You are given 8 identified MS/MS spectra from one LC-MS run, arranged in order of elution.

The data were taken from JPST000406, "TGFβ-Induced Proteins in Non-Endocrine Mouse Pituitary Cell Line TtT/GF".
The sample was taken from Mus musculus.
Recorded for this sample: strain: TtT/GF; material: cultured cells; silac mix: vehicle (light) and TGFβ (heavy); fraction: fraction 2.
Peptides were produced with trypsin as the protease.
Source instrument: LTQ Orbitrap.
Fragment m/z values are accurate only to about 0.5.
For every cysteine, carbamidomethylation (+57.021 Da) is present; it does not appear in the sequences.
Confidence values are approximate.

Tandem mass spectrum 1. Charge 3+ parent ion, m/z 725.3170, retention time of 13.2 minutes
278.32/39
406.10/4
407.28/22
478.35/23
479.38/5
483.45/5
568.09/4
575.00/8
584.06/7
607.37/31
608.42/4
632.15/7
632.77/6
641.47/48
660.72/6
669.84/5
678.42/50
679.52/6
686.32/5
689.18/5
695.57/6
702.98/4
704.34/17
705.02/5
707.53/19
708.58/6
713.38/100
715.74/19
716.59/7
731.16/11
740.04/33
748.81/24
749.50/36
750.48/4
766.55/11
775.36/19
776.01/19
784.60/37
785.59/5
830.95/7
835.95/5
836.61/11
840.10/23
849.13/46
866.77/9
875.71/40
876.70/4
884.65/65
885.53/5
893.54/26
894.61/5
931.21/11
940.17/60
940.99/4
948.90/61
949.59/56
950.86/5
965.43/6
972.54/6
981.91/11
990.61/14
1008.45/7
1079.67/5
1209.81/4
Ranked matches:
1. GHPSAGAEEEGGSDGSAAEAEPR[+6.0201] (firm)
Matched peaks: y(2)+ at 278.32; y(3)+ at 407.28; y(4)+ at 478.35; y(4)+ 13C at 479.38; b(10)++ at 483.45; b(13)++ at 584.06; y(5)+ at 607.37; y(5)+ 13C at 608.42; b(14)++ at 641.47; y(6)+ at 678.42; y(6)+ 13C at 679.52; b(16)-H2O++ at 704.34; b(8)+ at 707.53; b(8)+ 13C at 708.58; b(16)++ at 713.38; b(17)-H2O++ at 740.04; b(17)++ at 748.81; y(7)+ at 749.50; y(7)+ 13C at 750.48; b(18)-H2O++ at 775.36; b(18)++ at 784.60; y(8)+ at 836.61; b(19)-H2O++ at 840.10; b(19)++ at 849.13; b(20)++ at 884.65; y(9)+ at 893.54; y(9)+ 13C at 894.61; b(21)-H2O++ at 940.17; b(21)++ at 948.90; b(10)+ at 965.43; y(21)++ at 990.61; y(10)+ at 1008.45

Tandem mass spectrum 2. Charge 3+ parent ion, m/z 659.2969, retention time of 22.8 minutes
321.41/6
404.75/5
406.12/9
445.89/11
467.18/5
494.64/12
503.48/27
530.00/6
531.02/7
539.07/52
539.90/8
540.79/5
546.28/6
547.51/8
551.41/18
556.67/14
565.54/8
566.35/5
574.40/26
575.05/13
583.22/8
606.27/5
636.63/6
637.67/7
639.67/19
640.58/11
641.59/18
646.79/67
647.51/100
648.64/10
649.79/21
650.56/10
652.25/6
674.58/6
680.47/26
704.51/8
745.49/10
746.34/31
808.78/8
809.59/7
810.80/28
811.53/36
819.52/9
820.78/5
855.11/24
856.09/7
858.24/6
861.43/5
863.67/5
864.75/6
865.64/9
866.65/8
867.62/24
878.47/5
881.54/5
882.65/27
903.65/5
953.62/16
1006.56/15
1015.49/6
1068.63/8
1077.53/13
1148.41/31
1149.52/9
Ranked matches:
1. QNLEGDHNDAAMETEAPK[+6.0201] (firm)
Matched peaks: y(3)+ at 321.41; b(9)-H2O++ at 503.48; b(10)-H2O++ at 539.07; y(5)+ at 551.41; b(11)-H2O++ at 574.40; y(6)+ at 680.47; b(13)-H2O++ at 704.51; y(14)++ at 746.34; y(7)+ at 811.53; b(15)-H2O++ at 819.52; b(16)-H2O++ at 855.11; y(16)++ at 867.62; y(8)+ at 882.65; y(9)+ at 953.62; y(10)+ at 1068.63; b(10)-NH3+ at 1077.53

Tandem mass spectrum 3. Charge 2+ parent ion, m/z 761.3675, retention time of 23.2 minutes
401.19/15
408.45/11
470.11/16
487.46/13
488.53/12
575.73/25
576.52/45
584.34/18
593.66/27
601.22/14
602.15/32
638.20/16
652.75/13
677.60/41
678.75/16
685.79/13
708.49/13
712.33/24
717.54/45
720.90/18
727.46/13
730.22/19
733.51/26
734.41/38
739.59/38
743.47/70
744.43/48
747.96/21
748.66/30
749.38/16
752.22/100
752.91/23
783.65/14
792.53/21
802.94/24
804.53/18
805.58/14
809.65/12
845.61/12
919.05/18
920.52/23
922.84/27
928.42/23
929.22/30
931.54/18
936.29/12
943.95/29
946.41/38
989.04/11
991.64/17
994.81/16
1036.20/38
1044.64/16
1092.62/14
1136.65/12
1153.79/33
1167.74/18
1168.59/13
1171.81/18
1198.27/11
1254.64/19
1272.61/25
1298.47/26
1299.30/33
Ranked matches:
1. WDQTADQTPGATPK[+6.0201] (firm)
Matched peaks: y(6)+ at 576.52; b(5)-H2O+ at 584.34; b(5)+ at 602.15; y(7)+ at 677.60; y(7)+ 13C at 678.75; b(6)+ at 717.54; parent-H2O++ at 752.22; y(9)+ at 920.52; b(8)-H2O+ at 928.42; b(8)+ at 946.41; y(10)+ at 991.64; y(11)+ at 1092.62; b(12)-H2O+ at 1254.64; b(12)+ at 1272.61

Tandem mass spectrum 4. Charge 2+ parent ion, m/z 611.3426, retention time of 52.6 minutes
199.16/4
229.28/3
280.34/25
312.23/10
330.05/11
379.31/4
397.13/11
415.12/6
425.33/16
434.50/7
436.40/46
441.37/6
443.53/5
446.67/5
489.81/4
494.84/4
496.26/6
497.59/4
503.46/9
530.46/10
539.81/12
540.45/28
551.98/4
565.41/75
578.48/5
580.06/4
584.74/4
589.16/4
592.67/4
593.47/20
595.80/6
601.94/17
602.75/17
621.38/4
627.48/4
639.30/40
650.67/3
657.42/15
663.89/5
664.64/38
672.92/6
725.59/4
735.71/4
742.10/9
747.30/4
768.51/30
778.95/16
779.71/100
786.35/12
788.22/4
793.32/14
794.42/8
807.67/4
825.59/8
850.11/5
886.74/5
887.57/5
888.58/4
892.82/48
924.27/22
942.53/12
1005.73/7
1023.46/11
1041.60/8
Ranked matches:
1. ESIIDVEGVVR[+6.0201] (firm)
Matched peaks: b(2)-H2O+ at 199.16; y(2)+ at 280.34; b(3)-H2O+ at 312.23; b(3)+ at 330.05; y(3)+ at 379.31; b(4)-H2O+ at 425.33; y(4)+ at 436.40; y(9)++ at 503.46; b(5)-H2O+ at 540.45; y(5)+ at 565.41; b(6)-H2O+ at 639.30; b(6)+ at 657.42; y(6)+ at 664.64; b(7)-H2O+ at 768.51; y(7)+ at 779.71; b(7)+ at 786.35; b(8)-H2O+ at 825.59; y(8)+ at 892.82; b(9)+ at 942.53; y(9)+ at 1005.73; b(10)-H2O+ at 1023.46; b(10)+ at 1041.60

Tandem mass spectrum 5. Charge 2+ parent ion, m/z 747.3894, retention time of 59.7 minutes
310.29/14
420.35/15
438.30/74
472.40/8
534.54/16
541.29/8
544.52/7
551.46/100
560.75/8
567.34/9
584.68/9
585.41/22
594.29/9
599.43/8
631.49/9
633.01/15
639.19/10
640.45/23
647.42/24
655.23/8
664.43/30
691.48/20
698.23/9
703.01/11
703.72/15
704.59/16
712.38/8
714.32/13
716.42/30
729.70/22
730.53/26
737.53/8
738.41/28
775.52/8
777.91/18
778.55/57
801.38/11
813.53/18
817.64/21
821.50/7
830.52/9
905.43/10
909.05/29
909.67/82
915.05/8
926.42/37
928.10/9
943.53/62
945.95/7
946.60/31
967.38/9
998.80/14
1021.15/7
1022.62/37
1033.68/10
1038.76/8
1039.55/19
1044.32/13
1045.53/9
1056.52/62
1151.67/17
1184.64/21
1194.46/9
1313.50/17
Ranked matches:
1. VDQEIMNIIQER[+6.0201] (firm)
Matched peaks: y(2)+ at 310.29; y(3)+ at 438.30; b(4)+ at 472.40; y(4)+ at 551.46; b(5)-H2O+ at 567.34; b(5)+ at 585.41; y(10)++ at 640.45; y(5)-NH3+ at 647.42; y(5)+ at 664.43; b(6)+ at 716.42; parent-H2O++ at 738.41; y(6)+ at 778.55; b(7)+ at 830.52; y(7)+ at 909.67; b(8)+ at 943.53; y(8)+ at 1022.62; b(9)-NH3+ at 1039.55; b(9)+ at 1056.52; y(9)+ at 1151.67; b(10)+ at 1184.64

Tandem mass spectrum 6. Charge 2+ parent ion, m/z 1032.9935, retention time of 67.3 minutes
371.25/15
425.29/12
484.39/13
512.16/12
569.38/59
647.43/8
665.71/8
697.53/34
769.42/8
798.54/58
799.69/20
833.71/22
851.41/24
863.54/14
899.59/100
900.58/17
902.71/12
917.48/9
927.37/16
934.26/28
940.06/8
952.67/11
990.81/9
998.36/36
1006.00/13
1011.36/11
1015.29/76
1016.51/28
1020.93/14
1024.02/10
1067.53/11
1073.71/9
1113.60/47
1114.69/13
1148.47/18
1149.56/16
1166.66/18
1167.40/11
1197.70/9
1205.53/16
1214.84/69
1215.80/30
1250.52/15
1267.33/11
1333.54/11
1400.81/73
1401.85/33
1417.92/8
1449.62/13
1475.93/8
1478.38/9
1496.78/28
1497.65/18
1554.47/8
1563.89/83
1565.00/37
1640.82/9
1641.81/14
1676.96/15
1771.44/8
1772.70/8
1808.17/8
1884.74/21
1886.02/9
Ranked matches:
1. EQMIYWTDVTTQGSMIR[+6.0201] (firm)
Matched peaks: b(3)-H2O+ at 371.25; y(3)+ at 425.29; b(4)-H2O+ at 484.39; y(5)+ at 569.38; b(5)-H2O+ at 647.43; y(6)+ at 697.53; y(7)+ at 798.54; y(7)+ 13C at 799.69; b(6)+ at 851.41; y(8)+ at 899.59; y(8)+ 13C at 900.58; b(7)+ at 952.67; parent-H2O++ at 1024.02; b(8)+ at 1067.53; y(10)+ at 1113.60; y(10)+ 13C at 1114.69; b(9)+ at 1166.66; y(11)-NH3+ at 1197.70; y(11)+ at 1214.84; y(11)+ 13C at 1215.80; y(12)+ at 1400.81; y(12)+ 13C at 1401.85; b(12)+ at 1496.78; b(12)+ 13C at 1497.65; y(13)+ at 1563.89; y(13)+ 13C at 1565.00; b(14)+ at 1640.82; y(14)+ at 1676.96; y(15)+ at 1808.17

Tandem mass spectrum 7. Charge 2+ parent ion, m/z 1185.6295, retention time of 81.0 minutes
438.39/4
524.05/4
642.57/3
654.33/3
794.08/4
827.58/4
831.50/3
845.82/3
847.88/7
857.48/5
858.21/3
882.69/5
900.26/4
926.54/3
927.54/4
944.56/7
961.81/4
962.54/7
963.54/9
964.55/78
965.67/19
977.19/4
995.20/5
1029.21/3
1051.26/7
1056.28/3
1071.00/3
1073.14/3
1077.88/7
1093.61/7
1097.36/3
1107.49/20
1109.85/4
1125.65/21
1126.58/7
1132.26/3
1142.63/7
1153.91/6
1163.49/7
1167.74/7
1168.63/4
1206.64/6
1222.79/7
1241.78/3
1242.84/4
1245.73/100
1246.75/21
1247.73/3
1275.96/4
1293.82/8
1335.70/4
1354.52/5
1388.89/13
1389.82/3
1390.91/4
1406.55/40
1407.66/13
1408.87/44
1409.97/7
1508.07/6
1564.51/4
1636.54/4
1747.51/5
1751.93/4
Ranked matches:
1. LLSSAFDEVYPALPSDVQTAIK[+6.0201] (good)
Matched peaks: y(4)+ at 438.39; b(9)-H2O+ at 944.56; b(9)+ at 962.54; y(9)+ at 964.55; y(9)+ 13C at 965.67; y(19)++ at 1029.21; y(10)+ at 1077.88; b(10)-H2O+ at 1107.49; b(10)+ at 1125.65; b(10)+ 13C at 1126.58; b(11)+ at 1222.79; y(12)+ at 1245.73; y(12)+ 13C at 1246.75; b(12)+ at 1293.82; b(13)-H2O+ at 1388.89; b(13)-H2O+ 13C at 1389.82; y(13)-H2O+ at 1390.91; b(13)+ at 1406.55; b(13)+ 13C at 1407.66; y(13)+ at 1408.87; y(13)+ 13C at 1409.97; y(14)+ at 1508.07; y(16)+ at 1751.93

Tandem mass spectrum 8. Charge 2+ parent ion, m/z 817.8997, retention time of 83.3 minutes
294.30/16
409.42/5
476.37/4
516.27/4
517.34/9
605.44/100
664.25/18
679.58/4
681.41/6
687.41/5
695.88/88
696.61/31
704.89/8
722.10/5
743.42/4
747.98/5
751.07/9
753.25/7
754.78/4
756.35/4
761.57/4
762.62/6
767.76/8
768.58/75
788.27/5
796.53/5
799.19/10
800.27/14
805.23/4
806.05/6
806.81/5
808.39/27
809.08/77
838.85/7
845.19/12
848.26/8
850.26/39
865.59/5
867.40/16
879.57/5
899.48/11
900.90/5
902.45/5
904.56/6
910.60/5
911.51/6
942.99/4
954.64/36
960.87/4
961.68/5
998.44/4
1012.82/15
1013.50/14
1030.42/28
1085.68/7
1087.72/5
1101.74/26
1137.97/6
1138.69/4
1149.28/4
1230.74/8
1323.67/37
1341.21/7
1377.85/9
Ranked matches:
1. QEFEFWYPVDLR[+6.0201] (firm)
Matched peaks: y(2)+ at 294.30; y(3)+ at 409.42; b(4)-H2O+ at 516.27; b(4)-NH3+ at 517.34; y(5)+ at 605.44; b(5)-NH3+ at 664.25; b(5)+ at 681.41; y(6)+ at 768.58; parent-H2O++ at 809.08; b(6)+ at 867.40; y(7)+ at 954.64; b(7)-NH3+ at 1013.50; b(7)+ at 1030.42; y(8)+ at 1101.74; y(9)+ at 1230.74; b(10)-H2O+ at 1323.67; y(10)+ at 1377.85